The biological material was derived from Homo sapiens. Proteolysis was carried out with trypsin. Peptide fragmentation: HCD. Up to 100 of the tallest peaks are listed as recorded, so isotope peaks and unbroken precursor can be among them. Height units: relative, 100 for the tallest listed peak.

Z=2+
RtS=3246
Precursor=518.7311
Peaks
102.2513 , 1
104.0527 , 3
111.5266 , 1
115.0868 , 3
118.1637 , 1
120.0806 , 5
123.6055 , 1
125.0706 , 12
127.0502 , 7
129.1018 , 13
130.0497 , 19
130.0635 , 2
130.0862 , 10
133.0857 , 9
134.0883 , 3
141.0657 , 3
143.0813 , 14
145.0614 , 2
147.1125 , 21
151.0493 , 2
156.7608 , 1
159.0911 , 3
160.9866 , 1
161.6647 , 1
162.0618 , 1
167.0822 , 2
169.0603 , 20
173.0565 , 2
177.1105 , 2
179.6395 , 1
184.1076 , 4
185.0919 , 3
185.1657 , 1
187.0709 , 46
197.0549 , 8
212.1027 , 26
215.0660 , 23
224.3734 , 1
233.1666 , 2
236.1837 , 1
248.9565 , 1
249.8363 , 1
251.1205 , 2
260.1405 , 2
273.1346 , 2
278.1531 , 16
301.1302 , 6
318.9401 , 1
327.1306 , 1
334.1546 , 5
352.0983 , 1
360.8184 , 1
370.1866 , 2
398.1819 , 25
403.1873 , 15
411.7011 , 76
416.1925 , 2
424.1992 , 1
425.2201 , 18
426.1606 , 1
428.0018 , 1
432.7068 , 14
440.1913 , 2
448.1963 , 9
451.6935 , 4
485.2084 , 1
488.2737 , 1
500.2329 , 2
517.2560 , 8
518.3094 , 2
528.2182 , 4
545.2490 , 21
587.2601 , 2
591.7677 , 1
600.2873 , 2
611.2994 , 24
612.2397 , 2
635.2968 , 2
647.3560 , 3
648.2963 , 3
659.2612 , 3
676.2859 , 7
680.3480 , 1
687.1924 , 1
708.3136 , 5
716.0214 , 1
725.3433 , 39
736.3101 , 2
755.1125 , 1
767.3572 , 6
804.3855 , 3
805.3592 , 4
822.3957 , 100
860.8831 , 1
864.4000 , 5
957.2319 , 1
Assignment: [Acetyl]-GDPNWFMK - confident
Mods: acetylation on the N-terminus
Chemical formula: C48H65N11O13S
Monoisotopic mass: 1035.4484 Da
Matched intensity: 71%
Cleavages seen: 6 of 7
Protein: Transgelin (TAGLN, Q01995)
Residues: 147-154
Taxon: Homo sapiens
Order taken from the database: G1-D2
Peaks accounted for:
147.1125	y1
278.1531	y2
425.2201	y3
611.2994	y4
725.3433	y5
822.3957	y6
411.7011	y6^2+
215.0660	b2
426.1606	b4
612.2397	b5
129.1018	y1-H2O
130.0862	y1-NH3
260.1405	y2-H2O
708.3136	y5-NH3
403.1873	y6-NH3^2+
197.0549	b2-H2O
187.0709	a2
184.1076	int(PN-CO)
212.1027	int(PN)
273.1346	int(NW-CO)
301.1302	int(NW)
327.1306	int(DPN)
334.1546	int(WF)
398.1819	int(PNW)
448.1963	int(NWF)
545.2490	int(PNWF)
676.2859	int(PNWFM)
104.0527	M immonium
120.0806	F immonium
159.0911	W immonium